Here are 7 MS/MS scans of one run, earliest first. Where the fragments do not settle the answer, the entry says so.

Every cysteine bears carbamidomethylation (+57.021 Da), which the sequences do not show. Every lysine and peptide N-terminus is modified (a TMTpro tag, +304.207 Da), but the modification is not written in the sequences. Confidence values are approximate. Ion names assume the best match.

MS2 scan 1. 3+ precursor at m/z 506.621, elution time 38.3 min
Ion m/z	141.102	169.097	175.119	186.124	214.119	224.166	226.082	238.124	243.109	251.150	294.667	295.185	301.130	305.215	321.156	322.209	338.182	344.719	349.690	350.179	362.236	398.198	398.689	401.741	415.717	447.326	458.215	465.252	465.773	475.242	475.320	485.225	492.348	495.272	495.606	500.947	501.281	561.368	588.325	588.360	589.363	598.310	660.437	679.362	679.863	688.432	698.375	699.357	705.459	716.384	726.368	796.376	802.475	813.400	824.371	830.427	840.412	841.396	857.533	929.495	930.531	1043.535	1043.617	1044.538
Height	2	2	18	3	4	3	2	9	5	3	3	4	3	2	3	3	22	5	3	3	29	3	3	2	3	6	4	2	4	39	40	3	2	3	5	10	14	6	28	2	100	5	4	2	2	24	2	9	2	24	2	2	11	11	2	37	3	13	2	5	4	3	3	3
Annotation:
mz,ion
175.12,y1+
338.18,y2+
475.24,y3+
238.12,y3++
588.33,y4+
294.67,y4++
716.38,y5+
830.43,y6+
415.72,y6++
929.50,y7+
465.25,y7++
1043.54,y8+
362.24,b1+
475.32,b2+
589.36,b3+
688.43,b4+
802.48,b5+
930.53,b6+
1043.62,b7+
321.16,y2-NH3+
458.22,y3-NH3+
699.36,y5-NH3+
350.18,y5-NH3++
813.40,y6-NH3+
447.33,a2+
561.37,a3+
660.44,a4+
500.95,parent-NH3+++
186.12,internal NV-CO
214.12,internal NV
243.11,internal NQ
251.15,internal LH
301.13,internal HY
305.22,intact tag
501.28,parent-NH3+++ isotope
1044.54,y8+ isotope
Peptide matches:
* GINVNQLHYR (near certain, 99%)

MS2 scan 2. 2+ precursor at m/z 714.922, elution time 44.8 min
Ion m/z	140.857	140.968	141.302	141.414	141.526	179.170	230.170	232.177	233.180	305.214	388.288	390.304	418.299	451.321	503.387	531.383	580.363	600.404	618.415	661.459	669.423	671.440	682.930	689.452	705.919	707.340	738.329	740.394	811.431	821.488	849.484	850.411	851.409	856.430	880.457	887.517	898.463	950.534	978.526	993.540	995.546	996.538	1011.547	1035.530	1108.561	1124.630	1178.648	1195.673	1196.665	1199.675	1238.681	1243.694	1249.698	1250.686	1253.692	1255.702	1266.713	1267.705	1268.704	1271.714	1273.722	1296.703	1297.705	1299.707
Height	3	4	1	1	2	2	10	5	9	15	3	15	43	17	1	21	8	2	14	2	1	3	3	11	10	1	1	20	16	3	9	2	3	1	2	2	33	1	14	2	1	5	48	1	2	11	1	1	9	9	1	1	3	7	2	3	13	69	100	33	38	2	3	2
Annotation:
mz,ion
451.32,y1+
580.36,y2+
740.39,y3+
811.43,y4+
898.46,y5+
1011.55,y6+
418.30,b1+
531.38,b2+
618.42,b3+
689.45,b4+
849.48,b5+
978.53,b6+
880.46,y5-H2O+
993.54,y6-H2O+
600.40,b3-H2O+
671.44,b4-H2O+
390.30,a1+
503.39,a2+
661.46,a4+
821.49,a5+
950.53,a6+
705.92,parent-H2O++
305.21,intact tag
Peptide matches:
* ILSACEK (near certain, 99%)

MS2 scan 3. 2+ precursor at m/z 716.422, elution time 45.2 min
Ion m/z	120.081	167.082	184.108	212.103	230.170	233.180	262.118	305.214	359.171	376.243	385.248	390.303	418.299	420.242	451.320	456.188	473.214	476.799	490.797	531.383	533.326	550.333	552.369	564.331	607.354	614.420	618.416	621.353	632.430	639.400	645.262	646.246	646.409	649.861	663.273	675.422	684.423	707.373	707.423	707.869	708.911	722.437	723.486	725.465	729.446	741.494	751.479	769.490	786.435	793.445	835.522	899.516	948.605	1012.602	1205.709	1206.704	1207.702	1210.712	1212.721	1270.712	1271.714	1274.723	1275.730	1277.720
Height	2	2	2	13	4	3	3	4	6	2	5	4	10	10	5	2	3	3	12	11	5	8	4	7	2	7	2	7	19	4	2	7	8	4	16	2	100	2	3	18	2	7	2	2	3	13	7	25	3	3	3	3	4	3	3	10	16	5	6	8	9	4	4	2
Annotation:
mz,ion
451.32,y1+
552.37,y2+
639.40,y3+
786.44,y4+
899.52,y5+
1012.60,y6+
420.24,b1+
533.33,b2+
646.41,b3+
793.45,b4+
722.44,y4-CH4SO+
835.52,y5-CH4SO+
948.61,y6-CH4SO+
729.45,b4-CH4SO+
618.42,a3+
684.42,parent-CH4SO++
707.42,parent-H2O++
305.21,intact tag
Peptide matches:
* DLLM(ox)STK (very likely, 90%)

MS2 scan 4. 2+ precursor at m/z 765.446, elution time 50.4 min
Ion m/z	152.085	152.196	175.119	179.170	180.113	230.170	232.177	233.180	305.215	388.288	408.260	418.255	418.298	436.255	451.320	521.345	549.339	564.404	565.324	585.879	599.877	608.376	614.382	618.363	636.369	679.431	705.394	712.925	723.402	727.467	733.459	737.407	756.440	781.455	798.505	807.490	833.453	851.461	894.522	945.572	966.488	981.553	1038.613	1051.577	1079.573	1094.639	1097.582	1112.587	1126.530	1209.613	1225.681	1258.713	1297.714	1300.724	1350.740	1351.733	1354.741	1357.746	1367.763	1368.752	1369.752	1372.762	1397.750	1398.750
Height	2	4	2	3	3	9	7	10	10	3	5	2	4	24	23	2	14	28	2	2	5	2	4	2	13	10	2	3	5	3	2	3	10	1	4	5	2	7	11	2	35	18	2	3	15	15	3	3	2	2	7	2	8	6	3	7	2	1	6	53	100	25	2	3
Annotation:
mz,ion
451.32,y1+
564.40,y2+
679.43,y3+
807.49,y4+
894.52,y5+
981.55,y6+
1094.64,y7+
436.26,b1+
549.34,b2+
636.37,b3+
723.40,b4+
851.46,b5+
966.49,b6+
1079.57,b7+
618.36,b3-H2O+
705.39,b4-H2O+
833.45,b5-H2O+
408.26,a1+
521.35,a2+
608.38,a3+
1051.58,a7+
756.44,parent-H2O++
305.22,intact tag
Peptide matches:
* MLSSQDIK (toss-up, 50%)
* MLSSQDLK (toss-up, 50%)
Leucine and isoleucine cannot be told apart here.

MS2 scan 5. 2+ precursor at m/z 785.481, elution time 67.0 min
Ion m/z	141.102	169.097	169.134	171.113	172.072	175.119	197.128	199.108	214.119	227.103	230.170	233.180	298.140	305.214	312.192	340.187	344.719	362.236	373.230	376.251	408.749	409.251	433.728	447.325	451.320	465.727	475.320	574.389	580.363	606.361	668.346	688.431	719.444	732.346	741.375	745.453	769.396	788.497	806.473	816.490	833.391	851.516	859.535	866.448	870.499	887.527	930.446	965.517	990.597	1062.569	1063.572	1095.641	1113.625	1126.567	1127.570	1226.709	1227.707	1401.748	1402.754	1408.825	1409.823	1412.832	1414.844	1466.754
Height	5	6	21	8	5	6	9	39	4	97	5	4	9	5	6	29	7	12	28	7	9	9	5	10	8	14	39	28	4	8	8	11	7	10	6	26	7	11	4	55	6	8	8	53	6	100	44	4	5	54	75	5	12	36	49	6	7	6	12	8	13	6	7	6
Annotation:
mz,ion
451.32,y1+
580.36,y2+
851.52,y5+
1095.64,y7+
376.25,b1+
475.32,b2+
606.36,b3+
719.44,b4+
806.47,b5+
990.60,b7+
447.33,a2+
305.21,intact tag
Peptide matches:
* AVMISAIEK (very likely, 90%)
Further peaks fit a co-eluting peptide: GIVNGAAPELPVPTGGPM(ox)AGAR, charge 3, m/z 784.76; its peaks: y1+ 175.12, b3+ 574.39, b4+ 688.43, y8+ 732.35, b5+ 745.45, b6+ 816.49, y9+ 833.39, b7+ 887.53, y10+ 930.45, b9+ 1113.63, y12+ 1126.57, b10+ 1226.71

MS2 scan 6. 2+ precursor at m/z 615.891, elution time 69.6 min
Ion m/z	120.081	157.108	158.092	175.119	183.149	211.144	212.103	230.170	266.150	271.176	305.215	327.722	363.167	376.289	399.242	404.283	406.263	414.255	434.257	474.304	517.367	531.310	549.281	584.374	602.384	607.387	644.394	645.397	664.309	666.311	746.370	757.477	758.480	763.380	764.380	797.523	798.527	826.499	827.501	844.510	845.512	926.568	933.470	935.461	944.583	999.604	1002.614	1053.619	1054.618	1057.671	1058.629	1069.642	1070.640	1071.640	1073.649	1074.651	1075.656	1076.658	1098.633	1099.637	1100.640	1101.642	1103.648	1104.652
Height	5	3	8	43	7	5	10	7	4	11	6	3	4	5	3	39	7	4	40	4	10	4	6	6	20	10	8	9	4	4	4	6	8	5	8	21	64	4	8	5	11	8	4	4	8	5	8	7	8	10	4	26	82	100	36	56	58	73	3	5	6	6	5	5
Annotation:
mz,ion
175.12,y1+
474.30,y4+
797.52,y7+
434.26,b1+
531.31,b2+
644.39,b3+
757.48,b4+
844.51,b5+
157.11,y1-H2O+
158.09,y1-NH3+
271.18,y2-NH3+
826.50,b5-H2O+
406.26,a1+
305.22,intact tag
Peptide matches:
* EPILSVLR (near certain, 99%)

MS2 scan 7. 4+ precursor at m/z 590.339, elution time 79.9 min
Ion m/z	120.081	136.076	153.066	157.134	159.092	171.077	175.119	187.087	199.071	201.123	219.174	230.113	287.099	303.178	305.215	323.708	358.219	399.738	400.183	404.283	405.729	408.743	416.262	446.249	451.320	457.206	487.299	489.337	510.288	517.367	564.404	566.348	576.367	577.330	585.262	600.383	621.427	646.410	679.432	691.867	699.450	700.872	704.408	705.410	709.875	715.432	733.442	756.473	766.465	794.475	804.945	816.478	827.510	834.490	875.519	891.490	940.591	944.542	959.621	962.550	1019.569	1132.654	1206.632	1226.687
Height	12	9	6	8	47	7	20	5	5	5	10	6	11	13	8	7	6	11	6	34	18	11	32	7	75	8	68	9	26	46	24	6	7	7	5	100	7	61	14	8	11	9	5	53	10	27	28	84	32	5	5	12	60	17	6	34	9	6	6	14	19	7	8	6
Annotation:
mz,ion
175.12,y1+
303.18,y2+
416.26,y3+
487.30,y4+
600.38,y5+
699.45,y6+
756.47,y7+
827.51,y8+
940.59,y9+
1226.69,y12+
404.28,b1+
517.37,b2+
646.41,b3+
733.44,b4+
834.49,b5+
962.55,b6+
1019.57,b7+
1132.65,b8+
804.95,y16-NH3++
715.43,b4-H2O+
816.48,b5-H2O+
944.54,b6-H2O+
230.11,internal TQ
287.10,internal GND
400.18,internal LGND
305.22,intact tag
Peptide matches:
* VIESTQGLGNDLAGVLALQR (near certain, 99%)

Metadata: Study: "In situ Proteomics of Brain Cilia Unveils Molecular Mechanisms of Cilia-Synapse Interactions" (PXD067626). Sample source (organism): Mus musculus. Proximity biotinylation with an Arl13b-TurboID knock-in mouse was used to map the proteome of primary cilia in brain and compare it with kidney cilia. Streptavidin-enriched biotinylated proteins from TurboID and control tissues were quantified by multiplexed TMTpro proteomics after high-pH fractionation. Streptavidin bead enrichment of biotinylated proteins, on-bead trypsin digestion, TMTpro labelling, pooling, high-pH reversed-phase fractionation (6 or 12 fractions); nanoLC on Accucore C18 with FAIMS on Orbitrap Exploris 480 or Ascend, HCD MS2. Sample details: extract: streptavidin-enriched biotinylated proteins; fraction: fraction 8. For digestion, trypsin was used. Ions fragmented via HCD.